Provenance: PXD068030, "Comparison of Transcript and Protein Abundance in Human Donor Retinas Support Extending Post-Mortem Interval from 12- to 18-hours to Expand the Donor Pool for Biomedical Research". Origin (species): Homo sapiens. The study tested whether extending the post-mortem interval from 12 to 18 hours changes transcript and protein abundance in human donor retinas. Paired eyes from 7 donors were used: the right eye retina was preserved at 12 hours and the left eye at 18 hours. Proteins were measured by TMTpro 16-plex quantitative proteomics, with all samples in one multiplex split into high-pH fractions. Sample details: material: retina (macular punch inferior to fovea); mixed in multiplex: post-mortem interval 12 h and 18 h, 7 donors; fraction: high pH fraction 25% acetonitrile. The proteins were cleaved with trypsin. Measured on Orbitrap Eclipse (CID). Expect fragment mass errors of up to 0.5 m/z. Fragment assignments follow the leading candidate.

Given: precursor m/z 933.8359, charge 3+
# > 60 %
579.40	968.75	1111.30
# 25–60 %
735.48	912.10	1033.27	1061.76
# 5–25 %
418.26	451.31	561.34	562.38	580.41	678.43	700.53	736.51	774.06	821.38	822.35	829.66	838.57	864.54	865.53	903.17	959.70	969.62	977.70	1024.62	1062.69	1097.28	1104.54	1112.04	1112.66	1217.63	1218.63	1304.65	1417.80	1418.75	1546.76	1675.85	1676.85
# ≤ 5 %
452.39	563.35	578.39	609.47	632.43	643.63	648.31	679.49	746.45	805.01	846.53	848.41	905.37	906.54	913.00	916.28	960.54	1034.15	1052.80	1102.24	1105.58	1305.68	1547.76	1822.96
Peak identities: y1 = 451.31, y2 = 579.40, y3 = 678.43, y4 = 735.48, y5 = 864.54, y6 = 977.70, y12^2 = 848.41, b1 = 418.26, b3 = 632.43, b4 = 746.45, b8 = 1104.54, b9 = 1217.63, b10 = 1304.65, b11 = 1417.80, b12 = 1546.76, b12^2 = 774.06, b13 = 1675.85, b13^2 = 838.57, b14 = 1822.96, b14^2 = 912.10, b15^2 = 968.75, b16^2 = 1033.27, b17^2 = 1061.76, b18^2 = 1111.30, y2-H2O = 561.34, y2-NH3 = 562.38, y5-H2O = 846.53, b11-H2O^2 = 700.53, b18-H2O^2 = 1102.24, y1 iso1 = 452.39, y2-NH3 iso1 = 563.35, y2 iso1 = 580.41, y3 iso1 = 679.49, y4 iso1 = 736.51, y5 iso1 = 865.53, b8 iso1 = 1105.58, b9 iso1 = 1218.63, b10 iso1 = 1305.68, b11 iso1 = 1418.75, b12 iso1 = 1547.76, b13 iso1 = 1676.85
Top hit: (tmtpro)-IDVNGDGELSLEEFIEGVQK(tmtpro)
P(correct): 0.99
Mods: a TMTpro tag on the N-terminus and a TMTpro tag on K20
Chemical formula: C111[13C]14H201N25[15N]4O42
Calculated monoisotopic mass: 2798.4835 Da
Intensity explained: 83%
Cleavages seen: 15 of 19
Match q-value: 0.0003
Source protein: Guanylyl cyclase-activating protein 1 (GUCA1A, P43080)
Residues: 143-162
Taxon: Homo sapiens
Observed mass: 2798.486 Da
Order not fixed by the main ion series: D2-V3, G5-E8